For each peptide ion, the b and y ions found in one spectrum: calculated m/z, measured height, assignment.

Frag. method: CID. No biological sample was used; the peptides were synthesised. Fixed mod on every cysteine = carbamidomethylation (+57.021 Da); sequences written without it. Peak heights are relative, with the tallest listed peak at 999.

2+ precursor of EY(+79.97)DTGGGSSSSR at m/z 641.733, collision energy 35
m/z 262.151 intensidad 150 y2
m/z 349.183 intensidad 250 y3
m/z 373.080 intensidad 140 b2
m/z 436.215 intensidad 609 y4
m/z 455.697 intensidad 150 y10++
m/z 488.106 intensidad 180 b3
m/z 523.247 intensidad 410 y5
m/z 577.211 intensidad 120 y11++
m/z 580.269 intensidad 519 y6
m/z 589.154 intensidad 250 b4
m/z 637.290 intensidad 290 y7
m/z 694.311 intensidad 999 y8
m/z 703.197 intensidad 70 b6
m/z 760.219 intensidad 70 b7
m/z 795.359 intensidad 280 y9
m/z 847.251 intensidad 80 b8
m/z 910.386 intensidad 300 y10
m/z 1021.315 intensidad 110 b10
m/z 1108.347 intensidad 70 b11

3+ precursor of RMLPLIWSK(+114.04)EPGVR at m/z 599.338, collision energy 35
m/z 175.119 intensidad 20 y1
m/z 201.120 intensidad 30 b3++
m/z 214.634 intensidad 30 y4++
m/z 274.187 intensidad 60 y2
m/z 279.156 intensidad 10 y5++
m/z 288.149 intensidad 50 b2
m/z 331.209 intensidad 30 y3
m/z 362.731 intensidad 70 b6++
m/z 400.225 intensidad 160 y6++
m/z 401.233 intensidad 160 b3
m/z 428.262 intensidad 799 y4
m/z 443.741 intensidad 230 y7++
m/z 455.770 intensidad 150 b7++
m/z 498.286 intensidad 60 b4
m/z 499.286 intensidad 160 b8++
m/z 536.780 intensidad 989 y8++
m/z 557.304 intensidad 490 y5
m/z 593.322 intensidad 180 y9++
m/z 611.370 intensidad 340 b5
m/z 620.355 intensidad 70 b9++
m/z 649.864 intensidad 20 y10++
m/z 684.876 intensidad 190 b10++
m/z 698.391 intensidad 50 y11++
m/z 724.454 intensidad 999 b6
m/z 733.403 intensidad 50 b11++
m/z 754.933 intensidad 50 y12++
m/z 761.914 intensidad 50 b12++
m/z 799.442 intensidad 290 y6
m/z 811.448 intensidad 180 b13++
m/z 820.453 intensidad 40 y13++
m/z 886.474 intensidad 290 y7
m/z 910.533 intensidad 370 b7
m/z 997.565 intensidad 100 b8
m/z 1072.553 intensidad 160 y8

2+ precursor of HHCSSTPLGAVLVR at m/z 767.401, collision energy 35
m/z 275.125 intensidad 250 b2
m/z 387.271 intensidad 30 y3
m/z 435.156 intensidad 20 b3
m/z 486.340 intensidad 20 y4
m/z 522.188 intensidad 10 b4
m/z 524.735 intensidad 10 b10++
m/z 557.377 intensidad 20 y5
m/z 574.269 intensidad 20 b11++
m/z 609.220 intensidad 10 b5
m/z 614.398 intensidad 30 y6
m/z 630.811 intensidad 40 b12++
m/z 680.346 intensidad 30 b13++
m/z 698.872 intensidad 999 y13++
m/z 710.267 intensidad 50 b6
m/z 727.482 intensidad 10 y7
m/z 824.535 intensidad 190 y8
m/z 920.404 intensidad 10 b8
m/z 925.583 intensidad 50 y9
m/z 977.426 intensidad 20 b9
m/z 1012.615 intensidad 90 y10
m/z 1048.463 intensidad 10 b10
m/z 1099.647 intensidad 310 y11
m/z 1147.531 intensidad 20 b11
m/z 1259.678 intensidad 759 y12
m/z 1260.615 intensidad 390 b12
m/z 1359.684 intensidad 40 b13
m/z 1396.737 intensidad 10 y13

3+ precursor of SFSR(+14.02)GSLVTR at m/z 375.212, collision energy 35
m/z 175.119 intensidad 40 y1
m/z 188.121 intensidad 20 y3++
m/z 235.108 intensidad 110 b2
m/z 244.663 intensidad 20 y4++
m/z 276.167 intensidad 60 y2
m/z 318.659 intensidad 20 b6++
m/z 424.735 intensidad 10 b8++
m/z 445.264 intensidad 999 y8++
m/z 475.259 intensidad 20 b9++
m/z 488.319 intensidad 40 y4
m/z 518.799 intensidad 50 y9++
m/z 749.394 intensidad 10 b7

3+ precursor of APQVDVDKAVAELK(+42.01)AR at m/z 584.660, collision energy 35
m/z 169.097 intensidad 12 b2
m/z 175.119 intensidad 12 y1
m/z 246.156 intensidad 110 y2
m/z 265.176 intensidad 24 y4++
m/z 297.156 intensidad 49 b3
m/z 329.698 intensidad 24 y5++
m/z 365.216 intensidad 98 y6++
m/z 396.224 intensidad 134 b4
m/z 414.751 intensidad 73 y7++
m/z 416.262 intensidad 427 y3
m/z 427.224 intensidad 24 b8++
m/z 450.269 intensidad 12 y8++
m/z 462.743 intensidad 146 b9++
m/z 511.251 intensidad 122 b5
m/z 512.277 intensidad 280 b10++
m/z 514.317 intensidad 73 y9++
m/z 529.346 intensidad 463 y4
m/z 547.796 intensidad 134 b11++
m/z 571.830 intensidad 98 y10++
m/z 610.320 intensidad 122 b6
m/z 612.317 intensidad 122 b12++
m/z 621.364 intensidad 195 y11++
m/z 658.388 intensidad 500 y5
m/z 668.859 intensidad 146 b13++
m/z 678.878 intensidad 560 y12++
m/z 725.346 intensidad 85 b7
m/z 728.412 intensidad 816 y13++
m/z 729.425 intensidad 999 y6
m/z 753.912 intensidad 110 b14++
m/z 789.430 intensidad 61 b15++
m/z 792.441 intensidad 743 y14++
m/z 828.494 intensidad 171 y7
m/z 840.968 intensidad 37 y15++
m/z 853.441 intensidad 85 b8
m/z 899.531 intensidad 73 y8
m/z 924.479 intensidad 171 b9
m/z 1023.547 intensidad 110 b10
m/z 1094.584 intensidad 24 b11
m/z 1223.627 intensidad 12 b12

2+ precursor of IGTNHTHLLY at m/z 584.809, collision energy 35
m/z 182.081 intensidad 30 y1
m/z 295.165 intensidad 120 y2
m/z 381.188 intensidad 80 b7++
m/z 408.249 intensidad 30 y3
m/z 437.730 intensidad 659 b8++
m/z 494.272 intensidad 999 b9++
m/z 499.756 intensidad 30 y8++
m/z 523.262 intensidad 40 b5
m/z 528.267 intensidad 80 y9++
m/z 545.308 intensidad 150 y4
m/z 624.310 intensidad 20 b6
m/z 646.356 intensidad 30 y5
m/z 761.369 intensidad 100 b7
m/z 783.415 intensidad 20 y6
m/z 874.453 intensidad 260 b8
m/z 987.537 intensidad 30 b9
m/z 998.505 intensidad 20 y8

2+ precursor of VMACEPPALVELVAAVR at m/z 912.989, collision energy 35
m/z 345.224 intensidad 20 y3
m/z 416.262 intensidad 50 y4
m/z 428.766 intensidad 20 y8++
m/z 462.184 intensidad 20 b4
m/z 515.330 intensidad 50 y5
m/z 591.227 intensidad 170 b5
m/z 617.880 intensidad 460 y12++
m/z 628.414 intensidad 20 y6
m/z 688.279 intensidad 20 b6
m/z 757.457 intensidad 70 y7
m/z 762.416 intensidad 90 y14++
m/z 797.935 intensidad 140 y15++
m/z 856.369 intensidad 100 b8
m/z 863.455 intensidad 20 y16++
m/z 969.453 intensidad 90 b9
m/z 1068.522 intensidad 30 b10
m/z 1137.699 intensidad 70 y11
m/z 1234.752 intensidad 999 y12
m/z 1310.648 intensidad 20 b12
m/z 1363.794 intensidad 110 y13
m/z 1409.717 intensidad 30 b13
m/z 1480.754 intensidad 10 b14
m/z 1523.825 intensidad 10 y14
m/z 1594.862 intensidad 10 y15
m/z 1650.859 intensidad 20 b16

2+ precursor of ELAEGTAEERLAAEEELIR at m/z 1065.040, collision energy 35
m/z 401.287 intensidad 110 y3
m/z 530.330 intensidad 160 y4
m/z 600.341 intensidad 230 y10++
m/z 659.372 intensidad 220 y5
m/z 664.862 intensidad 240 y11++
m/z 671.336 intensidad 10 b13++
m/z 729.383 intensidad 30 y12++
m/z 764.902 intensidad 60 y13++
m/z 788.415 intensidad 70 y6
m/z 800.378 intensidad 20 b15++
m/z 801.362 intensidad 20 b8
m/z 815.426 intensidad 30 y14++
m/z 843.936 intensidad 999 y15++
m/z 859.452 intensidad 130 y7
m/z 864.900 intensidad 30 b16++
m/z 908.458 intensidad 40 y16++
m/z 921.442 intensidad 20 b17++
m/z 930.489 intensidad 190 y8
m/z 943.976 intensidad 100 y17++
m/z 977.984 intensidad 20 b18++
m/z 1000.518 intensidad 549 y18++
m/z 1043.573 intensidad 639 y9
m/z 1086.506 intensidad 50 b10
m/z 1199.674 intensidad 100 y10
m/z 1270.627 intensidad 90 b12
m/z 1328.717 intensidad 90 y11
m/z 1341.664 intensidad 60 b13
m/z 1457.759 intensidad 10 y12
m/z 1470.707 intensidad 220 b14
m/z 1528.797 intensidad 20 y13
m/z 1599.750 intensidad 190 b15
m/z 1728.792 intensidad 120 b16
m/z 1841.876 intensidad 50 b17
m/z 1954.960 intensidad 130 b18

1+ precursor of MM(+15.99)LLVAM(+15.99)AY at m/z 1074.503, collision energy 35
m/z 392.167 intensidad 40 b3
m/z 400.154 intensidad 20 y3
m/z 471.191 intensidad 30 y4
m/z 505.251 intensidad 60 b4
m/z 570.259 intensidad 70 y5
m/z 604.320 intensidad 200 b5
m/z 675.357 intensidad 170 b6
m/z 683.343 intensidad 50 y6
m/z 796.427 intensidad 90 y7
m/z 822.392 intensidad 320 b7
m/z 893.429 intensidad 999 b8
m/z 943.463 intensidad 30 y8

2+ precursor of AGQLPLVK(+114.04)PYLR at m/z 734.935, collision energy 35
m/z 257.124 intensidad 120 b3
m/z 288.203 intensidad 30 y2
m/z 370.208 intensidad 160 b4
m/z 445.266 intensidad 20 y6++
m/z 467.261 intensidad 20 b5
m/z 501.808 intensidad 10 y7++
m/z 509.806 intensidad 10 b9++
m/z 548.319 intensidad 470 y4
m/z 550.335 intensidad 639 y8++
m/z 580.345 intensidad 60 b6
m/z 606.877 intensidad 190 y9++
m/z 647.880 intensidad 30 b11++
m/z 670.906 intensidad 40 y10++
m/z 679.414 intensidad 290 b7
m/z 699.417 intensidad 60 y11++
m/z 790.457 intensidad 360 y5
m/z 889.525 intensidad 130 y6
m/z 921.552 intensidad 270 b8
m/z 1002.609 intensidad 60 y7
m/z 1099.662 intensidad 999 y8
m/z 1181.668 intensidad 10 b10
m/z 1212.746 intensidad 40 y9
m/z 1294.752 intensidad 30 b11

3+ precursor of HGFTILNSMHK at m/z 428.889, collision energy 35
m/z 147.113 intensidad 100 y1
m/z 171.582 intensidad 10 b3++
m/z 195.088 intensidad 70 b2
m/z 222.106 intensidad 20 b4++
m/z 251.626 intensidad 30 y4++
m/z 278.648 intensidad 10 b5++
m/z 284.172 intensidad 40 y2
m/z 308.647 intensidad 140 y5++
m/z 335.190 intensidad 60 b6++
m/z 342.156 intensidad 50 b3
m/z 365.189 intensidad 370 y6++
m/z 392.211 intensidad 30 b7++
m/z 415.212 intensidad 90 y3
m/z 421.731 intensidad 60 y7++
m/z 435.727 intensidad 20 b8++
m/z 443.204 intensidad 280 b4
m/z 472.255 intensidad 30 y8++
m/z 501.247 intensidad 20 b9++
m/z 502.244 intensidad 250 y4
m/z 545.789 intensidad 40 y9++
m/z 556.288 intensidad 999 b5
m/z 569.777 intensidad 170 b10++
m/z 574.300 intensidad 190 y10++
m/z 616.287 intensidad 749 y5
m/z 669.372 intensidad 160 b6
m/z 729.371 intensidad 270 y6
m/z 783.415 intensidad 30 b7
m/z 1001.487 intensidad 20 b9

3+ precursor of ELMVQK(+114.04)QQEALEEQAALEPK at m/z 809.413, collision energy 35
m/z 243.134 intensidad 40 b2
m/z 244.166 intensidad 110 y2
m/z 314.687 intensidad 20 y6++
m/z 373.208 intensidad 250 y3
m/z 374.174 intensidad 80 b3
m/z 443.237 intensidad 20 y8++
m/z 473.243 intensidad 60 b4
m/z 486.292 intensidad 130 y4
m/z 507.759 intensidad 20 y9++
m/z 550.282 intensidad 50 b8++
m/z 557.329 intensidad 210 y5
m/z 564.301 intensidad 20 y10++
m/z 601.301 intensidad 60 b5
m/z 614.803 intensidad 50 b9++
m/z 628.366 intensidad 180 y6
m/z 650.322 intensidad 40 b10++
m/z 664.341 intensidad 30 y12++
m/z 706.864 intensidad 140 b11++
m/z 728.370 intensidad 70 y13++
m/z 756.425 intensidad 140 y7
m/z 771.385 intensidad 250 b12++
m/z 792.399 intensidad 90 y14++
m/z 835.906 intensidad 90 b13++
m/z 843.439 intensidad 70 b6
m/z 885.468 intensidad 190 y8
m/z 899.936 intensidad 140 b14++
m/z 913.468 intensidad 90 y15++
m/z 935.454 intensidad 170 b15++
m/z 971.498 intensidad 350 b7
m/z 977.497 intensidad 150 y16++
m/z 1014.510 intensidad 180 y9
m/z 1027.032 intensidad 40 y17++
m/z 1027.515 intensidad 999 b17++
m/z 1092.036 intensidad 969 b18++
m/z 1099.556 intensidad 30 b8
m/z 1127.594 intensidad 80 y10
m/z 1140.562 intensidad 619 b19++
m/z 1149.094 intensidad 110 y19++
m/z 1198.631 intensidad 30 y11
m/z 1228.599 intensidad 20 b9
m/z 1299.636 intensidad 10 b10
m/z 1412.720 intensidad 40 b11

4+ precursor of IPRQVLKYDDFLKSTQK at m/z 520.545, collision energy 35
m/z 235.482 intensidad 20 y6+++
m/z 275.171 intensidad 30 y2
m/z 279.189 intensidad 20 b7+++
m/z 284.504 intensidad 10 y7+++
m/z 296.177 intensidad 50 y5++
m/z 297.690 intensidad 60 b5++
m/z 352.719 intensidad 40 y6++
m/z 354.232 intensidad 30 b6++
m/z 361.189 intensidad 10 y9+++
m/z 367.245 intensidad 20 b3
m/z 376.219 intensidad 40 y3
m/z 410.228 intensidad 40 b10+++
m/z 415.543 intensidad 30 y10+++
m/z 418.279 intensidad 70 b7++
m/z 426.253 intensidad 480 y7++
m/z 458.242 intensidad 50 y11+++
m/z 459.250 intensidad 50 b11+++
m/z 463.251 intensidad 330 y4
m/z 483.766 intensidad 250 y8++
m/z 495.304 intensidad 80 b4
m/z 495.936 intensidad 100 y12+++
m/z 496.945 intensidad 50 b12+++
m/z 499.811 intensidad 130 b8++
m/z 528.959 intensidad 20 y13+++
m/z 539.643 intensidad 10 b13+++
m/z 541.280 intensidad 60 y9++
m/z 557.324 intensidad 300 b9++
m/z 568.654 intensidad 50 b14+++
m/z 571.645 intensidad 30 y14+++
m/z 591.346 intensidad 300 y5
m/z 594.372 intensidad 270 b5
m/z 602.337 intensidad 100 b15+++
m/z 614.838 intensidad 999 b10++
m/z 622.812 intensidad 240 y10++
m/z 623.679 intensidad 390 y15+++
m/z 645.023 intensidad 170 b16+++
m/z 656.030 intensidad 979 y16+++
m/z 686.859 intensidad 200 y11++
m/z 688.372 intensidad 539 b11++
m/z 704.430 intensidad 60 y6
m/z 707.456 intensidad 360 b6
m/z 743.401 intensidad 70 y12++
m/z 744.914 intensidad 430 b12++
m/z 792.935 intensidad 10 y13++
m/z 808.962 intensidad 60 b13++
m/z 835.551 intensidad 60 b7
m/z 851.499 intensidad 20 y7
m/z 852.478 intensidad 30 b14++
m/z 903.001 intensidad 20 b15++
m/z 966.525 intensidad 10 y8